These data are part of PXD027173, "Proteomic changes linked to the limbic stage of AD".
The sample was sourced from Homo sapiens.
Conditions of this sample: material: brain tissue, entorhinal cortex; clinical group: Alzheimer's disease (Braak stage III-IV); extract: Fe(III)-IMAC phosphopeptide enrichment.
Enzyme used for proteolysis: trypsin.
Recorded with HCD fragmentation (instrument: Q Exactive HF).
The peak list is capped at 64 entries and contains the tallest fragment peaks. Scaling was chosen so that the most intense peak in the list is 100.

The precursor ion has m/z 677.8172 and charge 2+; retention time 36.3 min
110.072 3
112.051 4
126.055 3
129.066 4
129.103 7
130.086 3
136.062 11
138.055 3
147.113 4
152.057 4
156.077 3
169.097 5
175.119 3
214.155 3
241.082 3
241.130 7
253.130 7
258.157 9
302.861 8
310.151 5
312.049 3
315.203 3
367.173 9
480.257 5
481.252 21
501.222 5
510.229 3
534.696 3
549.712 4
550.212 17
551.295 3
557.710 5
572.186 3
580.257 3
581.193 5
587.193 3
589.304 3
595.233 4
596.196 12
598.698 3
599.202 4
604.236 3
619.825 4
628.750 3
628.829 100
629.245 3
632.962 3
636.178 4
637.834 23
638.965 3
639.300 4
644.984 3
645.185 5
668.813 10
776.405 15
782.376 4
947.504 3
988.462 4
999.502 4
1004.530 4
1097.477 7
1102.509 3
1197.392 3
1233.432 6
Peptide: TRPGS[Phospho]PQALGGPH (prob. 99%)
Mods: phosphorylation on S5; Chemical formula: C54H88N19O20P; Calculated mass: 1353.6191 Da; Bond coverage: 8 of 12; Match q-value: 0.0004; From protein: Caskin-1 (CASKIN1, Q8WXD9); Position in protein: 783-795; Organism: Homo sapiens; Observed mass: 1353.620 Da; Cleavage: one end was not made by the enzyme
Peak labels: 628.829 -> prec-H3PO4^2, 481.252 -> b5-H3PO4, 776.405 -> y8, 668.813 -> prec-H2O^2, 258.157 -> b2, 367.173 -> y4, 253.130 -> y2, 241.130 -> b2-NH3, 1097.477 -> y11, 480.257 -> y5, 310.151 -> y3, 1004.530 -> b11-H3PO4, 999.502 -> y11-H3PO4, 988.462 -> b9, 551.295 -> y6, 1102.509 -> b11, 156.077 -> y1, 110.072 -> H immonium, 947.504 -> b10-H3PO4